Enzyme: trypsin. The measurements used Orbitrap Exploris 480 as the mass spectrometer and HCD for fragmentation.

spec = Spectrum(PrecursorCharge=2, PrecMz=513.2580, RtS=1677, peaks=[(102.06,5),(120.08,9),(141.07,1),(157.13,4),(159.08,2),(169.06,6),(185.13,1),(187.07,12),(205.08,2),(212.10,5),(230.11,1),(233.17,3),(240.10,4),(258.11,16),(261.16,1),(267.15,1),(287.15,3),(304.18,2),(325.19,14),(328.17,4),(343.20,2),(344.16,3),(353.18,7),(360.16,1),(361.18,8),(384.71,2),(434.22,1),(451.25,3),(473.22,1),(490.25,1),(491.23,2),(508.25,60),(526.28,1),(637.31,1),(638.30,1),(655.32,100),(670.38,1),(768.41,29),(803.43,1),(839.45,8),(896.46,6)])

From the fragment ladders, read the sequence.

The precursor is at m/z 513.2580, its charge is 2+, and its neutral mass is 1024.501 Da.

y ladder (C-terminus first), start = water + proton (19.018):
y ion 205.08: +186.06 = perhaps W, or A + D, or E + G (order unknown)
y ion 361.18: +156.10 = R
y ion 508.25: +147.07 = F
y ion 655.32: +147.07 = F
y ion 768.41: +113.09 = L/I
y ion 839.45: +71.04 = A
y ion 896.46: +57.01 = G
The gap from the last y ion to the whole peptide (MH+) is 129.05, which corresponds to E

We read the b series from the N-terminus, starting from a proton (1.007):
b ion 187.07: +186.06 = perhaps W, or A + D, or E + G (order unknown)
b ion 258.11: +71.04 = A

Putting the steps together: EGALFFR<gap 186.06>. This is not a full sequence. Each L may be isoleucine.

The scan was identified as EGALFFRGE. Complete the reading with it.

Gap 186.06 -> GE (186.064)
Its calculated mass is 1024.498 Da, and the precursor gives 1024.501.

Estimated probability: 99%
Peaks accounted for: y5 (655.32); y4 (508.25); y6 (768.41); b3 (258.11); b2 (187.07); F immonium (120.08); y7 (839.45); y3 (361.18); b4-H2O (353.18); b2-H2O (169.06); y8 (896.46); a1 (102.06); internal AL-CO (157.13); b3-H2O (240.10); y5(2+) (328.17); internal LF-CO (233.17); y3-NH3 (344.16); internal FFR (451.25); y4-NH3 (491.23); a2 (159.08); y6(2+) (384.71); internal FR (304.18); y2 (205.08); y5-NH3 (638.30); internal AL (185.13); y5-H2O (637.31); internal LF (261.16); a3 (230.11); b7-H2O (803.43)